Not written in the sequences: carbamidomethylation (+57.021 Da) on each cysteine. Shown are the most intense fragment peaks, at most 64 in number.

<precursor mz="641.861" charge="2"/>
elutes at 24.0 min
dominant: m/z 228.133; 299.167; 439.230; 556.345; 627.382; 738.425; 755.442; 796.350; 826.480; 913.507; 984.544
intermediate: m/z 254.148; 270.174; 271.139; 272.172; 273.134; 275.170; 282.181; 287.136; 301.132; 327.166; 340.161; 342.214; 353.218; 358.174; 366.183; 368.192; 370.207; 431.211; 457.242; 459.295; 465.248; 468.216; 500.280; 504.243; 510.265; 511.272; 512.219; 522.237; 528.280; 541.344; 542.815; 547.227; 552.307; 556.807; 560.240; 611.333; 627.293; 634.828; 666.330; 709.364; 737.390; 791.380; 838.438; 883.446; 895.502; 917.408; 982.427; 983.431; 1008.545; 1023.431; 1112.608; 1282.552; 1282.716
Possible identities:
#1 AVGAASAQAPALAGK, probability 0.99
Intensity explained: 69%; Backbone bonds with an ion: 10 of 14; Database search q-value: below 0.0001; Organism: Caulobacter vibrioides; Residues the ladder does not order: A1-V2, A11-L12, A13-K15
Fragment annotation: 228.133 b(3), 271.139 int AQA, 275.170 y(3), 282.181 int PAL, 287.136 int SAQ, 299.167 b(4), 342.214 a(5), 353.218 int APAL, 358.174 int ASAQ, 368.192 int AQAP, 370.207 b(5), 439.230 b(6)-H2O, 457.242 b(6), 459.295 y(5), 500.280 a(7), 510.265 b(7)-H2O, 528.280 b(7), 556.345 y(6), 556.807 y(13)^2, 627.382 y(7), 709.364 b(9)-H2O, 738.425 y(8)-NH3, 755.442 y(8), 826.480 y(9), 895.502 y(10)-H2O, 913.507 y(10), 984.544 y(11), 1008.545 b(12), 1112.608 y(13), 1282.716 p

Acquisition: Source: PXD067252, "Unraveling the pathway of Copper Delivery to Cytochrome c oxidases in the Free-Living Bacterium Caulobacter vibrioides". Organism: Caulobacter vibrioides NA1000. The sample: strain: NA1000; material: whole cells. The proteins had been digested by trypsin. Spectra were acquired on timsTOF Pro.